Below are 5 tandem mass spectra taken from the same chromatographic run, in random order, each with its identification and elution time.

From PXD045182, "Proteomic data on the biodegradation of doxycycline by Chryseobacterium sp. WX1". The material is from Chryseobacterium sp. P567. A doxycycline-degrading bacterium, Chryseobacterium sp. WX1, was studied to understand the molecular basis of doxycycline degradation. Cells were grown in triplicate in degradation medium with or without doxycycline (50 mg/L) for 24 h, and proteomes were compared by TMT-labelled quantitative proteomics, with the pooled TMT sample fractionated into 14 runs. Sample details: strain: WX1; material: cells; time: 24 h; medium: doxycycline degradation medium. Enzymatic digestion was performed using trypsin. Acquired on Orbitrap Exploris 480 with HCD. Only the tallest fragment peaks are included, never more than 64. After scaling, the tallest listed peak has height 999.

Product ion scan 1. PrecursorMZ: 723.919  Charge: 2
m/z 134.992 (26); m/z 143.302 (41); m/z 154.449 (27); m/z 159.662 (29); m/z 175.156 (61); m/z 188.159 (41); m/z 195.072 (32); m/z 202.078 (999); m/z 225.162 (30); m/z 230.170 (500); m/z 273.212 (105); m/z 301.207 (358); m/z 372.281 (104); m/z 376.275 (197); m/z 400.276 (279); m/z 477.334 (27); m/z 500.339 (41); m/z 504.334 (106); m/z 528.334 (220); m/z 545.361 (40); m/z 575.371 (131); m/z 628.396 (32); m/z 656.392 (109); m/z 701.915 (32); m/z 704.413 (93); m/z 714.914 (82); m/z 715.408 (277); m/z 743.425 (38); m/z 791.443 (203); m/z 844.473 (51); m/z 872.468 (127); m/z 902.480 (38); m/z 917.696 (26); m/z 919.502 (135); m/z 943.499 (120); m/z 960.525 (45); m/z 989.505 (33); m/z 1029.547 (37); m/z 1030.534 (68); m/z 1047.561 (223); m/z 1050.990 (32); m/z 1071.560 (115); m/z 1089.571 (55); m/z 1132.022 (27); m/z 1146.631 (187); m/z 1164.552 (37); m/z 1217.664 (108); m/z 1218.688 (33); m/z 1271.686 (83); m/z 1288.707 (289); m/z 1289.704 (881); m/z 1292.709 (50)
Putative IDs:
- [+229.1629]-AVQQSEAQK[+229.1629] | high, 99%
Interpreted peaks:
m/z 134.992 (26) (unassigned); m/z 143.302 (41) (unassigned); m/z 154.449 (27) (unassigned); m/z 159.662 (29) (unassigned); m/z 175.156 (61) (unassigned); m/z 188.159 (41) (unassigned); m/z 195.072 (32) (unassigned); m/z 202.078 (999) (unassigned); m/z 225.162 (30) (unassigned); m/z 230.170 (500) (whole tag); m/z 273.212 (105) (a(1)); m/z 301.207 (358) (b(1)); m/z 372.281 (104) (a(2)); m/z 376.275 (197) (y(1)); m/z 400.276 (279) (b(2)); m/z 477.334 (27) (unassigned); m/z 500.339 (41) (a(3)); m/z 504.334 (106) (y(2)); m/z 528.334 (220) (b(3)); m/z 545.361 (40) (unassigned); m/z 575.371 (131) (y(3)); m/z 628.396 (32) (a(4)); m/z 656.392 (109) (b(4)); m/z 701.915 (32) (unassigned); m/z 704.413 (93) (y(4)); m/z 714.914 (82) (p-H2O^2); m/z 715.408 (277) (p-NH3^2); m/z 743.425 (38) (b(5)); m/z 791.443 (203) (y(5)); m/z 844.473 (51) (a(6)); m/z 872.468 (127) (b(6)); m/z 902.480 (38) (y(6)-NH3); m/z 917.696 (26) (unassigned); m/z 919.502 (135) (y(6)); m/z 943.499 (120) (b(7)); m/z 960.525 (45) (unassigned); m/z 989.505 (33) (unassigned); m/z 1029.547 (37) (y(7)-H2O); m/z 1030.534 (68) (y(7)-NH3); m/z 1047.561 (223) (y(7)); m/z 1050.990 (32) (unassigned); m/z 1071.560 (115) (b(8)); m/z 1089.571 (55) (unassigned); m/z 1132.022 (27) (unassigned); m/z 1146.631 (187) (y(8)); m/z 1164.552 (37) (unassigned); m/z 1217.664 (108) (unassigned); m/z 1218.688 (33) (unassigned); m/z 1271.686 (83) (unassigned); m/z 1288.707 (289) (unassigned); m/z 1289.704 (881) (unassigned); m/z 1292.709 (50) (unassigned)
tR = 14.0 min

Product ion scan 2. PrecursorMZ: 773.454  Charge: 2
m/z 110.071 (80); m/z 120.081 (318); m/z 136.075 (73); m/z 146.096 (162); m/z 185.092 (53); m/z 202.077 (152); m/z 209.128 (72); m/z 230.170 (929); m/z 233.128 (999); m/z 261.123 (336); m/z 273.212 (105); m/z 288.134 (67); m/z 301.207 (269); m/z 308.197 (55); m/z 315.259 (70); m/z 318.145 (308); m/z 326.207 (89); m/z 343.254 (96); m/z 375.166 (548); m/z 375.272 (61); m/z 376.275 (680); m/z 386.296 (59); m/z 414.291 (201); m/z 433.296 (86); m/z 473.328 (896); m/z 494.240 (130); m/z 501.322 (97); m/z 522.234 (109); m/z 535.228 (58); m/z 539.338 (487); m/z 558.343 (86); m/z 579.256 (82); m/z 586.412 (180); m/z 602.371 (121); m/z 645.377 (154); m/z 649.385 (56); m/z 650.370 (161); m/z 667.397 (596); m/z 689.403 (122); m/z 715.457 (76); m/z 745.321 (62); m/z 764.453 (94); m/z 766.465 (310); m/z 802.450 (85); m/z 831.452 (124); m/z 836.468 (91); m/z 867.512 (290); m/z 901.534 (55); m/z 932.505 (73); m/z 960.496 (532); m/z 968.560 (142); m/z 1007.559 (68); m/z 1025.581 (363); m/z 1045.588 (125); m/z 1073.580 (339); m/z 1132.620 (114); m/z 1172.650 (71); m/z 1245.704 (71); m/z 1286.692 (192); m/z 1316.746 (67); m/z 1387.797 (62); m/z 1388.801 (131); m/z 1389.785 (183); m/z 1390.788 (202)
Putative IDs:
- [+229.1629]-ALSGSWELPK[+229.1629] | high, 99%
Interpreted peaks:
m/z 110.071 (80) (unassigned); m/z 120.081 (318) (unassigned); m/z 136.075 (73) (unassigned); m/z 146.096 (162) (unassigned); m/z 185.092 (53) (unassigned); m/z 202.077 (152) (unassigned); m/z 209.128 (72) (unassigned); m/z 230.170 (929) (whole tag); m/z 233.128 (999) (unassigned); m/z 261.123 (336) (unassigned); m/z 273.212 (105) (a(1)); m/z 288.134 (67) (unassigned); m/z 301.207 (269) (b(1)); m/z 308.197 (55) (unassigned); m/z 315.259 (70) (unassigned); m/z 318.145 (308) (unassigned); m/z 326.207 (89) (unassigned); m/z 343.254 (96) (unassigned); m/z 375.166 (548) (unassigned); m/z 375.272 (61) (unassigned); m/z 376.275 (680) (y(1)); m/z 386.296 (59) (a(2)); m/z 414.291 (201) (b(2)); m/z 433.296 (86) (unassigned); m/z 473.328 (896) (y(2)); m/z 494.240 (130) (unassigned); m/z 501.322 (97) (b(3)); m/z 522.234 (109) (unassigned); m/z 535.228 (58) (unassigned); m/z 539.338 (487) (unassigned); m/z 558.343 (86) (b(4)); m/z 579.256 (82) (unassigned); m/z 586.412 (180) (y(3)); m/z 602.371 (121) (unassigned); m/z 645.377 (154) (b(5)); m/z 649.385 (56) (unassigned); m/z 650.370 (161) (unassigned); m/z 667.397 (596) (unassigned); m/z 689.403 (122) (unassigned); m/z 715.457 (76) (y(4)); m/z 745.321 (62) (unassigned); m/z 764.453 (94) (p-H2O^2); m/z 766.465 (310) (unassigned); m/z 802.450 (85) (unassigned); m/z 831.452 (124) (b(6)); m/z 836.468 (91) (unassigned); m/z 867.512 (290) (unassigned); m/z 901.534 (55) (y(5)); m/z 932.505 (73) (a(7)); m/z 960.496 (532) (b(7)); m/z 968.560 (142) (unassigned); m/z 1007.559 (68) (unassigned); m/z 1025.581 (363) (unassigned); m/z 1045.588 (125) (y(7)); m/z 1073.580 (339) (b(8)); m/z 1132.620 (114) (y(8)); m/z 1172.650 (71) (unassigned); m/z 1245.704 (71) (y(9)); m/z 1286.692 (192) (unassigned); m/z 1316.746 (67) (unassigned); m/z 1387.797 (62) (unassigned); m/z 1388.801 (131) (unassigned); m/z 1389.785 (183) (unassigned); m/z 1390.788 (202) (unassigned)
tR = 35.8 min

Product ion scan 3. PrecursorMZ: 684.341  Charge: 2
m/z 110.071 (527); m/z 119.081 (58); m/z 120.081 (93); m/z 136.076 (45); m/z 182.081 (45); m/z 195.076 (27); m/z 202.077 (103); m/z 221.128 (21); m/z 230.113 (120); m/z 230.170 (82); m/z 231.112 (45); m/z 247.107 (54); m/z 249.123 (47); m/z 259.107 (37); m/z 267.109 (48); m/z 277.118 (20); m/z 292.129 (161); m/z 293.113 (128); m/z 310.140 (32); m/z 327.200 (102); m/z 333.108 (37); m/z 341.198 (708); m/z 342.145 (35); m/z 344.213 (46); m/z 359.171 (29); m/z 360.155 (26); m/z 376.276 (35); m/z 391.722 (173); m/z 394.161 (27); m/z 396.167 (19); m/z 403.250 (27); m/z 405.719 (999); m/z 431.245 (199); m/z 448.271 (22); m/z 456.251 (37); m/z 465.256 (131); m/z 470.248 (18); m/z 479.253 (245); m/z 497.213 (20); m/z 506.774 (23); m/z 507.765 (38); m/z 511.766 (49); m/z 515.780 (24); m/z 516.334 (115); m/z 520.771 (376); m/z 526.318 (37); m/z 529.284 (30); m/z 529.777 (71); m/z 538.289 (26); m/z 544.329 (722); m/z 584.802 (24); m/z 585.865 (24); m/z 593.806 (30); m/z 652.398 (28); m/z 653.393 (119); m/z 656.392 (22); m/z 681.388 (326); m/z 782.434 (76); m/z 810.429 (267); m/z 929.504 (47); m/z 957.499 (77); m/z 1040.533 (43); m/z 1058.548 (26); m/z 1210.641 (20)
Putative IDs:
- [+229.1629]-NSLHEFTQY | high, 99%
Interpreted peaks:
m/z 110.071 (527) (Imm-H); m/z 119.081 (58) (unassigned); m/z 120.081 (93) (Imm-F); m/z 136.076 (45) (Imm-Y); m/z 182.081 (45) (y(1)); m/z 195.076 (27) (unassigned); m/z 202.077 (103) (unassigned); m/z 221.128 (21) (internal FT-CO); m/z 230.113 (120) (internal TQ); m/z 230.170 (82) (whole tag); m/z 231.112 (45) (internal FT-H2O); m/z 247.107 (54) (unassigned); m/z 249.123 (47) (internal FT); m/z 259.107 (37) (internal EF-H2O); m/z 267.109 (48) (internal HE); m/z 277.118 (20) (internal EF); m/z 292.129 (161) (y(2)-H2O); m/z 293.113 (128) (y(2)-NH3); m/z 310.140 (32) (y(2)); m/z 327.200 (102) (unassigned); m/z 333.108 (37) (unassigned); m/z 341.198 (708) (b(4)^2); m/z 342.145 (35) (unassigned); m/z 344.213 (46) (b(1)); m/z 359.171 (29) (unassigned); m/z 360.155 (26) (unassigned); m/z 376.276 (35) (unassigned); m/z 391.722 (173) (unassigned); m/z 394.161 (27) (y(3)-NH3); m/z 396.167 (19) (unassigned); m/z 403.250 (27) (a(2)); m/z 405.719 (999) (b(5)^2); m/z 431.245 (199) (b(2)); m/z 448.271 (22) (unassigned); m/z 456.251 (37) (unassigned); m/z 465.256 (131) (unassigned); m/z 470.248 (18) (b(6)-H2O^2); m/z 479.253 (245) (b(6)^2); m/z 497.213 (20) (unassigned); m/z 506.774 (23) (unassigned); m/z 507.765 (38) (unassigned); m/z 511.766 (49) (unassigned); m/z 515.780 (24) (unassigned); m/z 516.334 (115) (a(3)); m/z 520.771 (376) (b(7)-H2O^2); m/z 526.318 (37) (b(3)-H2O); m/z 529.284 (30) (unassigned); m/z 529.777 (71) (b(7)^2); m/z 538.289 (26) (unassigned); m/z 544.329 (722) (b(3)); m/z 584.802 (24) (b(8)-H2O^2); m/z 585.865 (24) (unassigned); m/z 593.806 (30) (b(8)^2); m/z 652.398 (28) (unassigned); m/z 653.393 (119) (a(4)); m/z 656.392 (22) (unassigned); m/z 681.388 (326) (b(4)); m/z 782.434 (76) (a(5)); m/z 810.429 (267) (b(5)); m/z 929.504 (47) (a(6)); m/z 957.499 (77) (b(6)); m/z 1040.533 (43) (b(7)-H2O); m/z 1058.548 (26) (b(7)); m/z 1210.641 (20) (unassigned)
tR = 26.2 min

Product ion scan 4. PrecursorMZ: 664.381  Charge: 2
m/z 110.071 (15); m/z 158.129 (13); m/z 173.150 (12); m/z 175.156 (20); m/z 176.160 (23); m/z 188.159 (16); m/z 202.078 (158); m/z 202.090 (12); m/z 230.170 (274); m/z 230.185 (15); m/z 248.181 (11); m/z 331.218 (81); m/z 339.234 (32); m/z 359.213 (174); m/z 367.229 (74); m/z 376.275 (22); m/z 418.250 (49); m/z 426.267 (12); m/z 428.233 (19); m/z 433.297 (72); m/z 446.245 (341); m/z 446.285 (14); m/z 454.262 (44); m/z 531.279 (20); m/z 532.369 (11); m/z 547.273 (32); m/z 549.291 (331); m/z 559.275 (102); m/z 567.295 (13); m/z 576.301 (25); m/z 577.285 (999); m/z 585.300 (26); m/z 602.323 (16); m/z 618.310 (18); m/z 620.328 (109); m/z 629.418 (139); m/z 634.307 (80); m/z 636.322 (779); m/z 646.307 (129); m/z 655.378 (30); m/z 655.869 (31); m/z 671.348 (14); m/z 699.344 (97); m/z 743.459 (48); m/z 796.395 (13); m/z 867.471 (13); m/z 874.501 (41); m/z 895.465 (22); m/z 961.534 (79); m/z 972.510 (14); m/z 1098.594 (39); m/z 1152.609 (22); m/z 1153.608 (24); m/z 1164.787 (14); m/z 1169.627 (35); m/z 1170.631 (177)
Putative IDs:
- [+229.1629]-HSMNPVGK[+229.1629] | high, 99%
Interpreted peaks:
m/z 110.071 (15) (Imm-H); m/z 158.129 (13) (unassigned); m/z 173.150 (12) (unassigned); m/z 175.156 (20) (unassigned); m/z 176.160 (23) (unassigned); m/z 188.159 (16) (unassigned); m/z 202.078 (158) (unassigned); m/z 202.090 (12) (unassigned); m/z 230.170 (274) (whole tag); m/z 230.185 (15) (unassigned); m/z 248.181 (11) (unassigned); m/z 331.218 (81) (unassigned); m/z 339.234 (32) (a(1)); m/z 359.213 (174) (unassigned); m/z 367.229 (74) (b(1)); m/z 376.275 (22) (y(1)); m/z 418.250 (49) (unassigned); m/z 426.267 (12) (a(2)); m/z 428.233 (19) (unassigned); m/z 433.297 (72) (y(2)); m/z 446.245 (341) (unassigned); m/z 446.285 (14) (unassigned); m/z 454.262 (44) (b(2)); m/z 531.279 (20) (unassigned); m/z 532.369 (11) (y(3)); m/z 547.273 (32) (unassigned); m/z 549.291 (331) (unassigned); m/z 559.275 (102) (unassigned); m/z 567.295 (13) (b(3)-H2O); m/z 576.301 (25) (unassigned); m/z 577.285 (999) (unassigned); m/z 585.300 (26) (b(3)); m/z 602.323 (16) (unassigned); m/z 618.310 (18) (unassigned); m/z 620.328 (109) (unassigned); m/z 629.418 (139) (y(4)); m/z 634.307 (80) (unassigned); m/z 636.322 (779) (unassigned); m/z 646.307 (129) (unassigned); m/z 655.378 (30) (p-H2O^2); m/z 655.869 (31) (p-NH3^2); m/z 671.348 (14) (a(4)); m/z 699.344 (97) (b(4)); m/z 743.459 (48) (y(5)); m/z 796.395 (13) (b(5)); m/z 867.471 (13) (a(6)); m/z 874.501 (41) (y(6)); m/z 895.465 (22) (b(6)); m/z 961.534 (79) (y(7)); m/z 972.510 (14) (unassigned); m/z 1098.594 (39) (unassigned); m/z 1152.609 (22) (unassigned); m/z 1153.608 (24) (unassigned); m/z 1164.787 (14) (unassigned); m/z 1169.627 (35) (unassigned); m/z 1170.631 (177) (unassigned)
tR = 16.0 min

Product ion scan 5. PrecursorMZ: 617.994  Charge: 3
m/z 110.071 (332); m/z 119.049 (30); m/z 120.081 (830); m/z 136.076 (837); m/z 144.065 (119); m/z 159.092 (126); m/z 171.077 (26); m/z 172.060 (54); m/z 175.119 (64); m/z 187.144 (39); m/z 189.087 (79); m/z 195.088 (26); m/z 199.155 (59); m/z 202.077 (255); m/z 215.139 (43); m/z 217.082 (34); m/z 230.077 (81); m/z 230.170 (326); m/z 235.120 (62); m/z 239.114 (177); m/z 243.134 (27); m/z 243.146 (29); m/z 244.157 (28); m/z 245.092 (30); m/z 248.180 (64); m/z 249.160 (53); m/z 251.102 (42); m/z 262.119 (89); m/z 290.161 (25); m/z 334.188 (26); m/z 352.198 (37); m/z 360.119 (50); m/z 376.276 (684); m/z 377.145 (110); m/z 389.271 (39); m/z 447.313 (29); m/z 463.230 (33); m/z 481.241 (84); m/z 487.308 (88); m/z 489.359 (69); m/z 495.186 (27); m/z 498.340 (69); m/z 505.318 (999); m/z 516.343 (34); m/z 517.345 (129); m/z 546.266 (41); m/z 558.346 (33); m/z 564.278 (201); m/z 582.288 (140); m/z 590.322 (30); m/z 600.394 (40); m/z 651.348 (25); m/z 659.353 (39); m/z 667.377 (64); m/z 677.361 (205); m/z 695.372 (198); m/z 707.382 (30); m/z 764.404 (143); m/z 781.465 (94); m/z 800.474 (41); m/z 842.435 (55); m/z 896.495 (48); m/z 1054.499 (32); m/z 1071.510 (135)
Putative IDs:
- HTLETIFNDYIEK[+229.1629] | high, 99%
Interpreted peaks:
m/z 110.071 (332) (Imm-H); m/z 119.049 (30) (unassigned); m/z 120.081 (830) (Imm-F); m/z 136.076 (837) (Imm-Y); m/z 144.065 (119) (unassigned); m/z 159.092 (126) (unassigned); m/z 171.077 (26) (unassigned); m/z 172.060 (54) (unassigned); m/z 175.119 (64) (unassigned); m/z 187.144 (39) (internal TL-CO); m/z 189.087 (79) (unassigned); m/z 195.088 (26) (unassigned); m/z 199.155 (59) (unassigned); m/z 202.077 (255) (unassigned); m/z 215.139 (43) (internal TL); m/z 217.082 (34) (unassigned); m/z 230.077 (81) (internal ND); m/z 230.170 (326) (whole tag); m/z 235.120 (62) (unassigned); m/z 239.114 (177) (b(2)); m/z 243.134 (27) (internal LE); m/z 243.146 (29) (unassigned); m/z 244.157 (28) (y(2)-H2O^2); m/z 245.092 (30) (unassigned); m/z 248.180 (64) (unassigned); m/z 249.160 (53) (unassigned); m/z 251.102 (42) (unassigned); m/z 262.119 (89) (internal FN); m/z 290.161 (25) (unassigned); m/z 334.188 (26) (b(3)-H2O); m/z 352.198 (37) (b(3)); m/z 360.119 (50) (unassigned); m/z 376.276 (684) (y(1)); m/z 377.145 (110) (internal FND); m/z 389.271 (39) (unassigned); m/z 447.313 (29) (unassigned); m/z 463.230 (33) (b(4)-H2O); m/z 481.241 (84) (b(4)); m/z 487.308 (88) (y(2)-H2O); m/z 489.359 (69) (unassigned); m/z 495.186 (27) (unassigned); m/z 498.340 (69) (unassigned); m/z 505.318 (999) (y(2)); m/z 516.343 (34) (unassigned); m/z 517.345 (129) (unassigned); m/z 546.266 (41) (unassigned); m/z 558.346 (33) (unassigned); m/z 564.278 (201) (b(5)-H2O); m/z 582.288 (140) (b(5)); m/z 590.322 (30) (unassigned); m/z 600.394 (40) (y(3)-H2O); m/z 651.348 (25) (unassigned); m/z 659.353 (39) (unassigned); m/z 667.377 (64) (a(6)); m/z 677.361 (205) (b(6)-H2O); m/z 695.372 (198) (b(6)); m/z 707.382 (30) (unassigned); m/z 764.404 (143) (unassigned); m/z 781.465 (94) (y(4)); m/z 800.474 (41) (unassigned); m/z 842.435 (55) (b(7)); m/z 896.495 (48) (y(5)); m/z 1054.499 (32) (unassigned); m/z 1071.510 (135) (b(9))
tR = 36.2 min